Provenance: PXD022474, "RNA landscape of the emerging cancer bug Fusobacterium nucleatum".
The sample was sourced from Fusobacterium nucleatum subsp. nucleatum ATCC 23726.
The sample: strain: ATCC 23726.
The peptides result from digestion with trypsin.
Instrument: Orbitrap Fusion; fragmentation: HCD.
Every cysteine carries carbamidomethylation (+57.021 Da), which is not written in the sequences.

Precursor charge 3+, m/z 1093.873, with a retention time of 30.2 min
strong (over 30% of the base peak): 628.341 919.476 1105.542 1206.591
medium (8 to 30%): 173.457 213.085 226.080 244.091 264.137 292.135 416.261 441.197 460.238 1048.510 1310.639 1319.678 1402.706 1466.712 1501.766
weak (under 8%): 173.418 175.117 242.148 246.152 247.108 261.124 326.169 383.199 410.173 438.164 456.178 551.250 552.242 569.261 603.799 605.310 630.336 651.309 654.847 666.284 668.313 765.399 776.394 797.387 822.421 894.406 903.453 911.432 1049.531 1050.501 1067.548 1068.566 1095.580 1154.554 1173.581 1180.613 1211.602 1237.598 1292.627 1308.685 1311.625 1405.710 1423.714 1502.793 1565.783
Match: ENPDLDLNKDGVIQYVM(ox)LTGEPGHPDAVAR (very high)
Elemental formula: C141H223N39O49S | Calculated mass: 3278.5878 Da | Matched intensity: 72% | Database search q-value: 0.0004 | Source protein: D-galactose/methyl-galactoside binding periplasmic protein MglB (mglB, D5RD12) | Position in protein: 164-193 | Order taken from the database: E1-N2, P3-D4, D6-D10, G11-V12, P25-D26, A27-V28
Peaks accounted for:
175.12 → y1
246.15 → y2
416.26 → y4
628.34 → y6
765.40 → y7
383.20 → y7^2
822.42 → y8
919.48 → y9
460.24 → y9^2
1048.51 → y10
1105.54 → y11
1206.59 → y12
603.80 → y12^2
1319.68 → y13
1466.71 → y14
1565.78 → y15
244.09 → b2
456.18 → b4
569.26 → b5
1154.55 → b10
1310.64 → b12
1423.71 → b13
776.39 → b14^2
1402.71 → y14-CH4SO
226.08 → b2-H2O
438.16 → b4-H2O
551.25 → b5-H2O
666.28 → b6-H2O
1292.63 → b12-H2O
1405.71 → b13-H2O
410.17 → internal YVM(ox)
441.20 → internal PDLD